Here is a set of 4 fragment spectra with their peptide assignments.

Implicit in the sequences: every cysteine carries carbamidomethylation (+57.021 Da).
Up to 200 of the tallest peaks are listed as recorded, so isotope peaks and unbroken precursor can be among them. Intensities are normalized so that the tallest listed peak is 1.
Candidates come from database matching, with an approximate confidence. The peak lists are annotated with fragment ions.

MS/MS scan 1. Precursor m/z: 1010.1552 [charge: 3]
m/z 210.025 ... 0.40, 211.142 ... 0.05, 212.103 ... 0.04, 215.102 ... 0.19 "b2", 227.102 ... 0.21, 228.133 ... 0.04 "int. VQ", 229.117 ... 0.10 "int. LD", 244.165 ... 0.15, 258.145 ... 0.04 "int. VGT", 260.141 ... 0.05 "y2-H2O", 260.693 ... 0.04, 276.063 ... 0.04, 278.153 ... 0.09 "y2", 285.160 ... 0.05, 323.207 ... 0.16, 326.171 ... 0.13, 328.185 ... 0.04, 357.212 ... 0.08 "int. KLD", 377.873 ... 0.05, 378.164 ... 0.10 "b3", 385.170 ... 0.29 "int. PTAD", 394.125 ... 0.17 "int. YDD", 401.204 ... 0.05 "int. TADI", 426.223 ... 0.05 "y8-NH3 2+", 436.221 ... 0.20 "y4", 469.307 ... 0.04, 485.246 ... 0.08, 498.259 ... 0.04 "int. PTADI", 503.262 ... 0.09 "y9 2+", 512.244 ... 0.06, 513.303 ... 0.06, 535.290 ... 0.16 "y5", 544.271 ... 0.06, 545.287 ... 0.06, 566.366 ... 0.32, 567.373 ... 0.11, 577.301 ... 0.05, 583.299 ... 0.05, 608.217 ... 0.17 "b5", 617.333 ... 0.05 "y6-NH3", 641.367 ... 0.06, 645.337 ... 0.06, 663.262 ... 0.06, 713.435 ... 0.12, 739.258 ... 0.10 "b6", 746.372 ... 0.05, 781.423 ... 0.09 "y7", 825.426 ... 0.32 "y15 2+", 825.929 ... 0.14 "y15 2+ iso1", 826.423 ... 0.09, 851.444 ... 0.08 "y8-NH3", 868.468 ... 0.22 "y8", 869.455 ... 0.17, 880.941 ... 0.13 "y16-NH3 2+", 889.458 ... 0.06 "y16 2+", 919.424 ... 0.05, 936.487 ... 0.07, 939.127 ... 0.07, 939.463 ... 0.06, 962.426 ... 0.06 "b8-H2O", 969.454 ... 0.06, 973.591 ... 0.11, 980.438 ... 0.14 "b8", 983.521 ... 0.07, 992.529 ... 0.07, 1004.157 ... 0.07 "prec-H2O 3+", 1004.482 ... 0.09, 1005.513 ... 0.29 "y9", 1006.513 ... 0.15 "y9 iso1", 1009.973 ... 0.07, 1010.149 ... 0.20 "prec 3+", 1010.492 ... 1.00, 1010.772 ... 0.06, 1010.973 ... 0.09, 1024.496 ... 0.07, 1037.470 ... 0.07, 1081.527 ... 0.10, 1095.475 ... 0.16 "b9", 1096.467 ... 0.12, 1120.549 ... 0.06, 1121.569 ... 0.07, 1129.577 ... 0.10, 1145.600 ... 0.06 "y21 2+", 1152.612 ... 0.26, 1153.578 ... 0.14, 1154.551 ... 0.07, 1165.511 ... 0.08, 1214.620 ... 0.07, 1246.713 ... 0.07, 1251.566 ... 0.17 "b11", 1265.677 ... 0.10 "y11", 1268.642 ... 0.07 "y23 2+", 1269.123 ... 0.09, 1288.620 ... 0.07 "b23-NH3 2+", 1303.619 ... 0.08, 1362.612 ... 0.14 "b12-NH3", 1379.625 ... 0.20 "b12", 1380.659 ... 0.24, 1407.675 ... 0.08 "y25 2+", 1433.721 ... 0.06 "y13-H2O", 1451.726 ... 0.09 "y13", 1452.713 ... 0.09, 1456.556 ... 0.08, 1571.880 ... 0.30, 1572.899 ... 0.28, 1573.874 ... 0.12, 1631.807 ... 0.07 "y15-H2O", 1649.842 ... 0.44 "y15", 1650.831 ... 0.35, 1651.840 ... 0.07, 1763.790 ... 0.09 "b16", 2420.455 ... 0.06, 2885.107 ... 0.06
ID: DVYDDMKLDGVQPTADIFHSFVVGTMK (0.99)
Theoretical neutral mass: 3027.4358 Da
Intensity explained: 43%
Backbone bonds with an ion: 17 of 26

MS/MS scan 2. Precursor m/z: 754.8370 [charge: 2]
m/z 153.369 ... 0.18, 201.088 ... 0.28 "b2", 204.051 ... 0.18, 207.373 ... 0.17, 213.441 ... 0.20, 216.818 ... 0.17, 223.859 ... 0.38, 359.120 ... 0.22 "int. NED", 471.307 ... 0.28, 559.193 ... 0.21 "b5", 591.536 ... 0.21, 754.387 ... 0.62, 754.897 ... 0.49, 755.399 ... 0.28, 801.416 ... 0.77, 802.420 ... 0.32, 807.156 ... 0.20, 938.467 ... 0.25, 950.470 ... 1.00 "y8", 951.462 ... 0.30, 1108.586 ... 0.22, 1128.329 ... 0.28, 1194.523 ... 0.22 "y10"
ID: AENEDPGNDTYRK (0.90)
Theoretical neutral mass: 1507.6539 Da
Intensity explained: 26%
Backbone bonds with an ion: 3 of 12

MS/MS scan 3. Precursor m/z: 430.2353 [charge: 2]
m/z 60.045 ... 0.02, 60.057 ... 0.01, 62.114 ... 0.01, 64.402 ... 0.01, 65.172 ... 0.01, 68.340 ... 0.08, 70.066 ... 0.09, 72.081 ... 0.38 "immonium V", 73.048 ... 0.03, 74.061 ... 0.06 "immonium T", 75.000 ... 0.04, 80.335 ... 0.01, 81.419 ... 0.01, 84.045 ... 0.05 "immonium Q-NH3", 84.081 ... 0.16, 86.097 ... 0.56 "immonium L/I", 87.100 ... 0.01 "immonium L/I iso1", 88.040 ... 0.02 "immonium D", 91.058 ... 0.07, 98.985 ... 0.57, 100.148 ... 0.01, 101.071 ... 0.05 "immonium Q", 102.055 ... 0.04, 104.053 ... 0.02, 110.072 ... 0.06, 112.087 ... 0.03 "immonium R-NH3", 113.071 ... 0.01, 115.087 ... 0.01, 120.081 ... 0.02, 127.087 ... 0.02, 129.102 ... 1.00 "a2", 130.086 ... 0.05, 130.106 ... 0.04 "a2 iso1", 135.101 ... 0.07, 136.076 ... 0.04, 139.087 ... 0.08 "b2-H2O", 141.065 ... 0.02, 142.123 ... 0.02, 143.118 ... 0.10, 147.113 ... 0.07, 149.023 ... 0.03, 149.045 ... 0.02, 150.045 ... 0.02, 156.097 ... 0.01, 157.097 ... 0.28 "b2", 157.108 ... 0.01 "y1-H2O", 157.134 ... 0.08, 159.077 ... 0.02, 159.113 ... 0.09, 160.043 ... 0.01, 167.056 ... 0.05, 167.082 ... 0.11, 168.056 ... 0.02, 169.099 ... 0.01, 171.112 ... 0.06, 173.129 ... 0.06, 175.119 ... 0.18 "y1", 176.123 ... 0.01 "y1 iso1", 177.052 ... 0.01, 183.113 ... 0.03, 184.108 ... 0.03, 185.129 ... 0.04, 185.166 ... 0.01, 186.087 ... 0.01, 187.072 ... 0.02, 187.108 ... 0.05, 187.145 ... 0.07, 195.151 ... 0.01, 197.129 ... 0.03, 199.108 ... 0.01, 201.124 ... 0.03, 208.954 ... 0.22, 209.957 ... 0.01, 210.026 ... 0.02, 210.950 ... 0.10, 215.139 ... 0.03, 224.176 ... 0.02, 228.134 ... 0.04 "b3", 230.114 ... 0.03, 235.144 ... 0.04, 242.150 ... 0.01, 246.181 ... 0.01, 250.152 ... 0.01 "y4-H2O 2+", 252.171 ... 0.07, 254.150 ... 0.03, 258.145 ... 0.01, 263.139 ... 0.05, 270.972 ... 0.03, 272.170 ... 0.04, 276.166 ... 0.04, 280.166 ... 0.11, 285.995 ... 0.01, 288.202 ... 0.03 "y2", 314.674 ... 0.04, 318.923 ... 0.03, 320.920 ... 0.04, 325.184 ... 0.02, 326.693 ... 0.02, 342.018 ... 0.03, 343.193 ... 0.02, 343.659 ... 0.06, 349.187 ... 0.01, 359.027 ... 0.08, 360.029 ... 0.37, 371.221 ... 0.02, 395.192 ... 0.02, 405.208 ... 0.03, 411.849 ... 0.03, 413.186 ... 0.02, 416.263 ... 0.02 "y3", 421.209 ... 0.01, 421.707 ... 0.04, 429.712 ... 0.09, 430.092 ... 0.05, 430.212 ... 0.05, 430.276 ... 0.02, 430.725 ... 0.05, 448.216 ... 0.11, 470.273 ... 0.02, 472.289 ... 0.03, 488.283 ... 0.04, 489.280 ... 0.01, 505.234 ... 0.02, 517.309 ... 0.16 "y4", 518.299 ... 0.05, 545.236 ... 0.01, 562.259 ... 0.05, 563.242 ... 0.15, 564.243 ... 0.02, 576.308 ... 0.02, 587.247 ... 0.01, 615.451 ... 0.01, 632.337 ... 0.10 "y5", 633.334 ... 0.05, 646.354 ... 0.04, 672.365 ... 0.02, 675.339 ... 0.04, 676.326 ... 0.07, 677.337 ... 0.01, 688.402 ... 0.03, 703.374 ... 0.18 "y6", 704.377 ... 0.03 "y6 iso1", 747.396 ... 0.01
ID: GVADTQIR (0.99)
Theoretical neutral mass: 858.4559 Da
Intensity explained: 38%
Backbone bonds with an ion: 6 of 7

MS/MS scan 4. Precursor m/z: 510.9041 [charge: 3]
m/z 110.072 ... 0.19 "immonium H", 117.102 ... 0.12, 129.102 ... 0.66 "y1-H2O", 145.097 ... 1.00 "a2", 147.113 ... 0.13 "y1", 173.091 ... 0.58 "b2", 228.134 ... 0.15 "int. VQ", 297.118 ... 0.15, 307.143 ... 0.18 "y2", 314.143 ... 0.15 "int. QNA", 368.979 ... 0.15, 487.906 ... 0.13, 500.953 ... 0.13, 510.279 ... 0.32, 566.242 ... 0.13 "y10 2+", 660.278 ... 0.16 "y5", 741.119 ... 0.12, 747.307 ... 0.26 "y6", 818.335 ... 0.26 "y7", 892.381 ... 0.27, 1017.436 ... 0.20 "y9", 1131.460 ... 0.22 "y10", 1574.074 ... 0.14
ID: TAVQNAQASSEHCK (0.99)
Theoretical neutral mass: 1529.6893 Da
Intensity explained: 74%
Backbone bonds with an ion: 8 of 13

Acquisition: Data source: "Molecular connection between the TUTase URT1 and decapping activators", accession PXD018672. Sample species: Arabidopsis thaliana. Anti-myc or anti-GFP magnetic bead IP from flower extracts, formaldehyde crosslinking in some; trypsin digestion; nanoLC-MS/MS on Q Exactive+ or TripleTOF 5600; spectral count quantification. Cleavage enzyme: trypsin.